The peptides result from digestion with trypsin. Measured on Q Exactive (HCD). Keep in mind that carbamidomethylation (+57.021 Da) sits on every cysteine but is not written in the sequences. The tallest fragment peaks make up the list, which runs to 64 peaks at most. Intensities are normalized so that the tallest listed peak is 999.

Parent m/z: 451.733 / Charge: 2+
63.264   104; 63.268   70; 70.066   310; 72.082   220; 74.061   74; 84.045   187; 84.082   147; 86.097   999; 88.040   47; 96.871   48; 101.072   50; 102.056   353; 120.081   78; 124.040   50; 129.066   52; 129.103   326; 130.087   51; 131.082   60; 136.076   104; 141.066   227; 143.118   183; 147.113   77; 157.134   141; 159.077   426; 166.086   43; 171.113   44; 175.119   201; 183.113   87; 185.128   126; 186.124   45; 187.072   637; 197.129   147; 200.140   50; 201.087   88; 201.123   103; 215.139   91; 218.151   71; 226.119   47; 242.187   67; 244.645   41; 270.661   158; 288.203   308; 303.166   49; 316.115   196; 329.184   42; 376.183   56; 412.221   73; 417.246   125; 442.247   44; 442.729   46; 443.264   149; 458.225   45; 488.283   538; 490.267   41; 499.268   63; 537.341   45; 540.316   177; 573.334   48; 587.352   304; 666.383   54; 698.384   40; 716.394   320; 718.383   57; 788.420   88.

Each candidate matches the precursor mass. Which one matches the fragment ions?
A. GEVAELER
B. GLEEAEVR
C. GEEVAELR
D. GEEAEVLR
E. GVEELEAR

Answer: C, GEEVAELR. b and y ions matched in the spectrum: 4 for A, 2 for B, 9 for C, 6 for D and 3 for E.

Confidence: 99%
Fragment ions: imm. V = 72.082, imm. E-18 = 84.045, imm. L/I = 86.097, imm. E = 102.056, int VA-28 = 143.118, a2 = 159.077, int VA = 171.113, y1 = 175.119, b2 = 187.072, int AE = 201.087, y4^2 = 244.645, y2 = 288.203, b3 = 316.115, y3 = 417.246, parent-18^2 = 442.729, y4 = 488.283, y5 = 587.352, y6-18 = 698.384, y6 = 716.394